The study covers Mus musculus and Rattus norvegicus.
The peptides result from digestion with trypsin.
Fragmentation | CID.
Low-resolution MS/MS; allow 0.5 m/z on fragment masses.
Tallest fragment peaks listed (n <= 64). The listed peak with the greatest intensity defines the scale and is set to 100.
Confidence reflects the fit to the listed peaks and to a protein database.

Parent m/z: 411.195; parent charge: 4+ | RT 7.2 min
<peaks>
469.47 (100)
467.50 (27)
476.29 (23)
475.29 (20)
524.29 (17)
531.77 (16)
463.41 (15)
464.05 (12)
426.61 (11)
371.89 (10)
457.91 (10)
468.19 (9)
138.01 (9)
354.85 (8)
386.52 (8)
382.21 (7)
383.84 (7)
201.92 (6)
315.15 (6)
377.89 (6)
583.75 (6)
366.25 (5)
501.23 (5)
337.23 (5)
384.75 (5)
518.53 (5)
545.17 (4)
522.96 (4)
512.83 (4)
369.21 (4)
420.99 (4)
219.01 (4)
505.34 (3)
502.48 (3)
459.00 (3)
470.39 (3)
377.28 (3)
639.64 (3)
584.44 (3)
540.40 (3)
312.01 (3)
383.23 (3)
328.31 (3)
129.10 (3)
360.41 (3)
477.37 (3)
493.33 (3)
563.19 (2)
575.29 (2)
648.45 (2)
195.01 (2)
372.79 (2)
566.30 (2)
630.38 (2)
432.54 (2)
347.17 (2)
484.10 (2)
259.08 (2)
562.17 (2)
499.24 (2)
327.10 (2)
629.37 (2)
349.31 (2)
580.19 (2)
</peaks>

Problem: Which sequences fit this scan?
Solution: AM(+15.99)QESQQGHKGEAPK, almost certain

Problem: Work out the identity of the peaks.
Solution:
y5+ 501.23
y6+ +K 629.37
y13+++ 475.29
y14+++ +M(+15.99) 524.29
b2+ +AM(+15.99) 219.01
b3+ +Q 347.17
b5+ +ES 563.19
y13-H2O+++ 469.47
y9++ or b4+ 476.29
y10-NH3++ or y10-H2O++ 531.77

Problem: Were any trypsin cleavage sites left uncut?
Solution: Yes; the enzyme missed 1, after K10.

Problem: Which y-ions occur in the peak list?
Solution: y5, y6, y13 and y14.

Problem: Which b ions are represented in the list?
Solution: b2, b3 and b5.

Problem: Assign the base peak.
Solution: m/z 469.47, ion y13-H2O+++, the last 13 residues (QESQQGHKGEAPK), charge 3+ after loss of water.